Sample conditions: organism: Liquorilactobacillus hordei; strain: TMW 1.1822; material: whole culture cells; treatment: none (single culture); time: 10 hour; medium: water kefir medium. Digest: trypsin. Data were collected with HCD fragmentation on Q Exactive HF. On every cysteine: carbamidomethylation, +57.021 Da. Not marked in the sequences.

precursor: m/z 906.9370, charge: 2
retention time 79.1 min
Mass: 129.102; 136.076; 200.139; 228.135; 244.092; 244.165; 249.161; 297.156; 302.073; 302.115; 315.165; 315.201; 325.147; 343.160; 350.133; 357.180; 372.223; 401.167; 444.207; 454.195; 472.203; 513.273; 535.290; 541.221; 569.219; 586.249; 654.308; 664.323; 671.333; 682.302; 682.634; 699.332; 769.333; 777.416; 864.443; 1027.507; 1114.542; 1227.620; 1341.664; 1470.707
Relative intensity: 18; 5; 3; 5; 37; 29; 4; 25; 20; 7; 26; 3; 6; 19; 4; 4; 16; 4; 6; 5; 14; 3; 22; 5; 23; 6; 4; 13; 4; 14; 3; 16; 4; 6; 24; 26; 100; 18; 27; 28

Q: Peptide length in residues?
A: Peptide length = 17 residues.

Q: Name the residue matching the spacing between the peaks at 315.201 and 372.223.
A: Spacing 57.022 -> glycine (G), residue mass 57.021.

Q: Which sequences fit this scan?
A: ADGVENISYSIEYGAPK
Match probability: 99%

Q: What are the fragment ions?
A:
y1-H2O 129.102
Y immonium 136.076
int(NI-CO) 200.139
int(NI) 228.135
b3 244.092
y2 244.165
a4 315.165
y3 315.201
b4-H2O 325.147
b4 343.160
int(EYG) 350.133
y4 372.223
int(DGVE) 401.167
a5 444.207
b5-H2O 454.195
b5 472.203
y5 535.290
b6-NH3 569.219
b6 586.249
y6 664.323
y12^2 671.333
b7-NH3 682.302
b7 699.332
b8-NH3 769.333
y7 777.416
y8 864.443
y9 1027.507
y10 1114.542
y11 1227.620
y12 1341.664
y13 1470.707

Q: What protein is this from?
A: Universal stress protein (BSQ49_04600, A0A3S6QNS9, Liquorilactobacillus hordei), residues 80 to 96.

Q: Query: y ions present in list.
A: y2, y3, y4, y5, y6, y7, y8, y9, y10, y11, y12 and y13.

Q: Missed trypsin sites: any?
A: It has none.